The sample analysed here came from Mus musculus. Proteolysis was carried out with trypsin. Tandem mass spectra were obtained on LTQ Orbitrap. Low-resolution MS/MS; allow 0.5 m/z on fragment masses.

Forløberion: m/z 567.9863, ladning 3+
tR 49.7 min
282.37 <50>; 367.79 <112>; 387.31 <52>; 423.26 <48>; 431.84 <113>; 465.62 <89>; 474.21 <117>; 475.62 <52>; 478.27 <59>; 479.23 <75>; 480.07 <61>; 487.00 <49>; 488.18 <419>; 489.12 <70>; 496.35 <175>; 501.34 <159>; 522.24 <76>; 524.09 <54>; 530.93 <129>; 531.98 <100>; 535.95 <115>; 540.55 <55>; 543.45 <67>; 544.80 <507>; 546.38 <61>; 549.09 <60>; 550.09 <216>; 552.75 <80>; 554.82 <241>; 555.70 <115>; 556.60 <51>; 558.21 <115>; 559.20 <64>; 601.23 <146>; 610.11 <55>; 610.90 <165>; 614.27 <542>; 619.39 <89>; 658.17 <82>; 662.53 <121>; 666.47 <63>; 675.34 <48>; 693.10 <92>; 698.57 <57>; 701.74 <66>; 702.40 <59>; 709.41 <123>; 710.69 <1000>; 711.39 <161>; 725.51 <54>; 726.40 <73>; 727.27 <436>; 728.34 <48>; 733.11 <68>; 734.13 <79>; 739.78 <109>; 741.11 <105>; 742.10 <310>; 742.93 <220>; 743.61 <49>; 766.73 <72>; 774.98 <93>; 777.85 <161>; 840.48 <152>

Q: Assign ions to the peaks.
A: y3 +YAK(+6) 387.31, y4 +N 501.34, y5 +L 614.27, y6 +L 727.27, y7 +L 840.48, y10++ +HDQ 610.90, y11++ +E 675.34, y12++ +A 710.69, y13++ +K(+6) 777.85, b5 619.39, b6++ +D 367.79, b7++ +Q 431.84, b8++ +L 488.18, b9++ +L 544.80, b11++ +LN 658.17, b12++ +Y 739.78, y6-H2O 709.41, b9-H2O++ 535.95, b5-H2O or b10++ 601.23, y6 M+1 728.34

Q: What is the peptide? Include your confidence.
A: FK(+6)AEHDQLLLNYAK(+6) [0.99]

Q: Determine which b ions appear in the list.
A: b5, b6, b7, b8, b9, b11 and b12.

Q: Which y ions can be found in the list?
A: y3, y4, y5, y6, y7, y10, y11, y12 and y13.

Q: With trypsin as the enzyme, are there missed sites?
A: Missed sites: 0.

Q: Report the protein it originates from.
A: Lamin-B1 (Lmnb1, P14733), residues 111 to 124.